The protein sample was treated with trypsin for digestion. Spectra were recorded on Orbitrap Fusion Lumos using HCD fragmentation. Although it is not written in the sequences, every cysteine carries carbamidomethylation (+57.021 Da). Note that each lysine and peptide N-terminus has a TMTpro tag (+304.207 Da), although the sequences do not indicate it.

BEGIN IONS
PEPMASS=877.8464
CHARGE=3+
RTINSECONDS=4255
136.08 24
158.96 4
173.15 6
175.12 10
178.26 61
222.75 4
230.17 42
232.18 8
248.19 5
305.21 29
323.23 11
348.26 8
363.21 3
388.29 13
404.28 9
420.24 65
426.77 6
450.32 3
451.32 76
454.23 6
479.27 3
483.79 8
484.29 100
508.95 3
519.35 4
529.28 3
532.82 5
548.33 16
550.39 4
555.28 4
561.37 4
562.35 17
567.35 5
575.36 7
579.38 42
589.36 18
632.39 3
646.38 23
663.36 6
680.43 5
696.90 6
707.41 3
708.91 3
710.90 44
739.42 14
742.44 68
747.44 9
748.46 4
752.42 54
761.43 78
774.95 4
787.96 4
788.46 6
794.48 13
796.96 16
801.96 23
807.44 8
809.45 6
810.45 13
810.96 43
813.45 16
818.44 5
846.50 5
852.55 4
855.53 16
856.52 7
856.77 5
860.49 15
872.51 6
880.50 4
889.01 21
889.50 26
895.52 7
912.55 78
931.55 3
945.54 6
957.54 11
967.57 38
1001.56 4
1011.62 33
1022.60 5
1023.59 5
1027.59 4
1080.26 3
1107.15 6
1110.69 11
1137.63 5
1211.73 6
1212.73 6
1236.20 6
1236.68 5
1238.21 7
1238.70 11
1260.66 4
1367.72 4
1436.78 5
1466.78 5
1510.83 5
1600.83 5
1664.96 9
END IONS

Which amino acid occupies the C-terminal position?
K, lysine.

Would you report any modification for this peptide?
Yes. The peptide carries the following: deamidation on N1.

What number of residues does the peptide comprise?
It contains 15 residues.

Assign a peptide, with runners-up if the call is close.
N(+0.98)KDPLNETVVGLYQK [99%]

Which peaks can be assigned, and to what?
451.32 -> y1 +K | 579.38 -> y2 +Q | 742.44 -> y3 +Y | 855.53 -> y4 +L | 912.55 -> y5 +G | 1011.62 -> y6 +V | 1110.69 -> y7 +V | 1211.73 -> y8 +T | 1664.96 -> y12 | 420.24 -> b1 +N(+0.98) | 852.55 -> b2 +K | 426.77 -> b2++ | 967.57 -> b3 +D | 484.29 -> b3++ | 532.82 -> b4++ +P | 589.36 -> b5++ +L | 646.38 -> b6++ +N | 710.90 -> b7++ +E | 761.43 -> b8++ +T | 810.96 -> b9++ +V | 860.49 -> b10++ +V | 889.01 -> b11++ +G | 945.54 -> b12++ +L | 561.37 -> y2-H2O | 562.35 -> y2-NH3 | 363.21 -> y3-NH3++ | 895.52 -> y5-NH3 | 752.42 -> b8-H2O++ | 801.96 -> b9-H2O++ | 880.50 -> b11-NH3++ | 454.23 -> internal PLNE | 548.33 -> internal KD | 555.28 -> internal PLNET | 136.08 -> Imm-Y | 305.21 -> intact tag | 889.50 -> b11++ iso1 | 1212.73 -> y8 iso1

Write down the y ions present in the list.
y1, y2, y3, y4, y5, y6, y7, y8 and y12.

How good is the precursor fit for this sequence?
Calculation gives m/z 877.8440, hence an error of +2.8 ppm.